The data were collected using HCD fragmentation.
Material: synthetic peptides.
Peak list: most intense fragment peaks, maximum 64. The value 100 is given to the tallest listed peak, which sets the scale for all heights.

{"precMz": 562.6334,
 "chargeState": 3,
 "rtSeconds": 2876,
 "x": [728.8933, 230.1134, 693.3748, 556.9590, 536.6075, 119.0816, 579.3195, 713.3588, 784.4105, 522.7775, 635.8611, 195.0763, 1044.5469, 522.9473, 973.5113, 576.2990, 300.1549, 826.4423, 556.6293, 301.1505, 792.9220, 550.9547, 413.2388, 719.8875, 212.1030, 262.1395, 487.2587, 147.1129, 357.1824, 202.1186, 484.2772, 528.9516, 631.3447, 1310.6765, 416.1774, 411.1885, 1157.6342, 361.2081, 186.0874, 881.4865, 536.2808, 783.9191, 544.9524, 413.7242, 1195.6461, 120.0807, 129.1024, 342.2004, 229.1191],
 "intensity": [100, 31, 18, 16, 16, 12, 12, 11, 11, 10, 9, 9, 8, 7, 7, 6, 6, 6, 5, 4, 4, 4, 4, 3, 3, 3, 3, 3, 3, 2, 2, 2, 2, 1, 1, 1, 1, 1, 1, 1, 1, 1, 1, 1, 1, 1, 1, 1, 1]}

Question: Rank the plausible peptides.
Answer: {"TQADLLAFLHSQVDK": "almost certain"}

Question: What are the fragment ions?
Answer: 147.11 [y1 +K], 262.14 [y2 +D], 361.21 [y3 +V], 576.30 [y5 +SQ], 713.36 [y6 +H], 357.18 [y6^2+], 826.44 [y7 +L], 413.72 [y7^2+], 973.51 [y8 +F], 487.26 [y8^2+], 1044.55 [y9 +A], 522.78 [y9^2+], 1157.63 [y10 +L], 579.32 [y10^2+], 635.86 [y11^2+ +L], 693.37 [y12^2+ +D], 728.89 [y13^2+ +A], 792.92 [y14^2+ +Q], 528.95 [y14^3+], 230.11 [b2 +TQ], 301.15 [b3 +A], 416.18 [b4 +D], 129.10 [y1-H2O], 719.89 [y13-H2O^2+], 783.92 [y14-H2O^2+], 784.41 [y14-NH3^2+], 212.10 [b2-H2O], 202.12 [a2], 556.63 [precursor-H2O^3+], 556.96 [precursor-NH3^3+], 229.12 [DL internal], 300.15 [ADL internal], 342.20 [DLL internal], 413.24 [ADLL internal], 120.08 [imm F]